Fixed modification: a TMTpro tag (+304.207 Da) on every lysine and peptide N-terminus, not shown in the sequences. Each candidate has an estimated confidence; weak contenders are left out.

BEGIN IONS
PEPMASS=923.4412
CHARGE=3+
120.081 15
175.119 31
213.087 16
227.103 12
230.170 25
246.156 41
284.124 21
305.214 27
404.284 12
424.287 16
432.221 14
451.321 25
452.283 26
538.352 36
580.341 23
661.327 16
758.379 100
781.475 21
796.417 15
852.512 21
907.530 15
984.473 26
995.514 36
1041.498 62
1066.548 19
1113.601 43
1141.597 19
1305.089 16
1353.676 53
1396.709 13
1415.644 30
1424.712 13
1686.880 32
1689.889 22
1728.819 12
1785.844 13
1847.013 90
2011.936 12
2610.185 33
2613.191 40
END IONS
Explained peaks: 175.119 [y1], 246.156 [y2], 432.221 [y4], 661.327 [y6], 758.379 [y7], 984.473 [y9], 1041.498 [y10], 1415.644 [y14], 1141.597 [b7], 1353.676 [b9], 1424.712 [b10], 1113.601 [a7], 1396.709 [a10], 284.124 [PDA internal], 120.081 [immonium F], 305.214 [intact tag]
Match: ERPYSGFPDASSEGPEPTQGEAR 0.90
Modified residues: only the fixed ones; Formula: C112[13C]7H179N31[15N]2O43; Theoretical neutral mass: 2767.3010 Da; Backbone bonds with an ion: 10 of 22; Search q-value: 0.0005; Termini: one end was not made by the enzyme

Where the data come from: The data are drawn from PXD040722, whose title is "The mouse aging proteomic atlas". In terms of species, the sample is from Mus musculus. The sample: strain: C57BL/6J; genotype: wild type; mixed in run: ages 6, 15, 24 and 30 months. The sample was digested using trypsin. Instrument = Orbitrap Fusion Lumos.